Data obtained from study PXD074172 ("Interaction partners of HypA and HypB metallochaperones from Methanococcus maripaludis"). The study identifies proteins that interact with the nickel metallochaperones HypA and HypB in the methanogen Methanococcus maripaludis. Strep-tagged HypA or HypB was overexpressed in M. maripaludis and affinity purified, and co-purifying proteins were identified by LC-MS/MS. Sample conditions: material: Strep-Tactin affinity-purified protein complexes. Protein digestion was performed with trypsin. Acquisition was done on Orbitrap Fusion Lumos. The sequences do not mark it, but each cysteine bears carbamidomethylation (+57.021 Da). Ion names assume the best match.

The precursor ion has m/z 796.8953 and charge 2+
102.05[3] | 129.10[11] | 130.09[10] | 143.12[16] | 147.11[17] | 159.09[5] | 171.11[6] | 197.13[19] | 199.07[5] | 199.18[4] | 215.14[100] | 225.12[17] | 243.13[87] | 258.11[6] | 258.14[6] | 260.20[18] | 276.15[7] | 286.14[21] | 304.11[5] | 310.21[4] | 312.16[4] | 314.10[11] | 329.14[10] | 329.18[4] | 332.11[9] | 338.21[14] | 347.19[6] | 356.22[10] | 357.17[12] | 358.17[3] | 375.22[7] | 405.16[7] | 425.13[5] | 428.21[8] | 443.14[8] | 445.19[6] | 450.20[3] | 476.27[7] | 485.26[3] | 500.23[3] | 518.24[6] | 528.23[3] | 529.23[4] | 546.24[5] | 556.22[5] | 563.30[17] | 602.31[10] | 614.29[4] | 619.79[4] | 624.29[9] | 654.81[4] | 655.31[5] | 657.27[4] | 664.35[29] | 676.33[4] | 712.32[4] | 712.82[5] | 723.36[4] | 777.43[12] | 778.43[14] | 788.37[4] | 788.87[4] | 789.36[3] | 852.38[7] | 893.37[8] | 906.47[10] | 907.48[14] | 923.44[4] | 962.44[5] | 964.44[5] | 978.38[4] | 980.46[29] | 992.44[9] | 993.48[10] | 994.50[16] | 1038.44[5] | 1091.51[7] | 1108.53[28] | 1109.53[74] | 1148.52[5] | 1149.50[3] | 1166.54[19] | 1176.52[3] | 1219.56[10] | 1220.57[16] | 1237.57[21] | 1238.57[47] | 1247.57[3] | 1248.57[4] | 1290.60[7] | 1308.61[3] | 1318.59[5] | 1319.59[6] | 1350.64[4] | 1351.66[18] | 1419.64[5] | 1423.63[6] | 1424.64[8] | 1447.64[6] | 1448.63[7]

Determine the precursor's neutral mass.
Take the m/z, subtract 1.00728, multiply what remains by 2, and you get 1591.776 Da.

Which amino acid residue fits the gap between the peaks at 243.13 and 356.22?
Gap 113.09: leucine or isoleucine (L/I), residue mass 113.08.

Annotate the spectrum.
102.05 [a1] | 129.10 [y1-H2O] | 130.09 [y1-NH3] | 147.11 [y1] | 215.14 [a2] | 225.12 [b2-H2O] | 243.13 [b2] | 260.20 [y2] | 304.11 [int(STD)] | 314.10 [int(EDS-H2O)] | 332.11 [int(EDS)] | 338.21 [b3-H2O] | 356.22 [b3] | 375.22 [y3] | 405.16 [int(TSTD)] | 445.19 [int(LEDS)] | 476.27 [y4] | 485.26 [b4] | 563.30 [y5] | 664.35 [y6] | 777.43 [y7] | 906.47 [y8] | 1091.51 [y10-NH3] | 1108.53 [y10] | 1219.56 [y11-H2O] | 1237.57 [y11]

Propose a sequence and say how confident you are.
ELLEDSEITSTDIK
Confidence: near certain